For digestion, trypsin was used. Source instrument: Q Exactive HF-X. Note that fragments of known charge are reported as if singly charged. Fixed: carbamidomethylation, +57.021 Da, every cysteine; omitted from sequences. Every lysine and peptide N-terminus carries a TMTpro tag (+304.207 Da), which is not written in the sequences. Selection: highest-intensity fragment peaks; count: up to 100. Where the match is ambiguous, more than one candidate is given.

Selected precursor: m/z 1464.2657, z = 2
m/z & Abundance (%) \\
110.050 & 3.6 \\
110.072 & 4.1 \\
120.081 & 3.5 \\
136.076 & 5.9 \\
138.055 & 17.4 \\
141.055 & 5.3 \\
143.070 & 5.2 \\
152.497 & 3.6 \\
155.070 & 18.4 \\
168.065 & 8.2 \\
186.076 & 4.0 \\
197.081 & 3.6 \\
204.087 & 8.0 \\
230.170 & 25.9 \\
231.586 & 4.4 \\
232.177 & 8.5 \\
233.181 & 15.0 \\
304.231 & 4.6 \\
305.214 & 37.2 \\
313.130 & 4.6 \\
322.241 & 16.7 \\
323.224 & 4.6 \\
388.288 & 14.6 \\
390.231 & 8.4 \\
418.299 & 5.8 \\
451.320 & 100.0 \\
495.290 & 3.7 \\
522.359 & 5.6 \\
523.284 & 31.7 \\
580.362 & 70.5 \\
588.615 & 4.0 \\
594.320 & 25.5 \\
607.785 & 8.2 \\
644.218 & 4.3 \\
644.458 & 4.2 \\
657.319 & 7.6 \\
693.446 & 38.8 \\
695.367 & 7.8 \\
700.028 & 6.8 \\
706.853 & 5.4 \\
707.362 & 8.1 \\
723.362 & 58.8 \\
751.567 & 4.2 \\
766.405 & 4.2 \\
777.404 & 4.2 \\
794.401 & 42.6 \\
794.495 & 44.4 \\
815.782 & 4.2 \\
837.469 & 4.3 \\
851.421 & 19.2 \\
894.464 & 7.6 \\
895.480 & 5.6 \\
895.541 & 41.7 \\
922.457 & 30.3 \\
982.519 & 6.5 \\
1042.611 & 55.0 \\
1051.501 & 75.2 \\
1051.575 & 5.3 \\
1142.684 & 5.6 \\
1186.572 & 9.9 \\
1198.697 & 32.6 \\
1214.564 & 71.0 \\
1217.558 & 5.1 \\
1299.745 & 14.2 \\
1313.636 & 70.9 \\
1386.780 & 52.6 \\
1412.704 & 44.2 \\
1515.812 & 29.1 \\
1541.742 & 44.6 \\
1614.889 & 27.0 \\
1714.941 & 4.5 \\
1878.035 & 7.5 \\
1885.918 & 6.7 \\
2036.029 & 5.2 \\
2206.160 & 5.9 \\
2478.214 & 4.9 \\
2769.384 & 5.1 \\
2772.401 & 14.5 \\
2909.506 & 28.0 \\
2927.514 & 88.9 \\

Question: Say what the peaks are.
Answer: 451.320 is y1, 580.362 is y2, 693.446 is y3, 794.495 is y4, 895.541 is y5, 1042.611 is y6, 1198.697 is y8, 1299.745 is y9, 1386.780 is y10, 1515.812 is y11, 1614.889 is y12, 523.284 is b1, 594.320 is b2, 723.362 is b3, 794.401 is b4, 851.421 is b5, 922.457 is b6, 1051.501 is b7, 1214.564 is b8, 1313.636 is b9, 1412.704 is b10, 1541.742 is b11, 1885.918 is b15, 495.290 is a1, 695.367 is a3, 766.405 is a4, 894.464 is a6, 1186.572 is a8, 2927.514 is prec, 120.081 is Imm-F, 136.076 is Imm-Y, 305.214 is whole tag, 895.480 is a6 13C

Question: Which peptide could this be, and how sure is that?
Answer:
#1 W(+31.99)AEAGAEYVVESTGVFTTIEK (very likely)

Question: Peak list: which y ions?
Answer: y1, y2, y3, y4, y5, y6, y8, y9, y10, y11 and y12.

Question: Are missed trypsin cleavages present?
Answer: No missed cleavages.

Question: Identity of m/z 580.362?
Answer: The signal at m/z 580.362 corresponds to y2, namely the last 2 residues (EK), charge 1+.

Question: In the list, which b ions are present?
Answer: b1, b2, b3, b4, b5, b6, b7, b8, b9, b10, b11 and b15.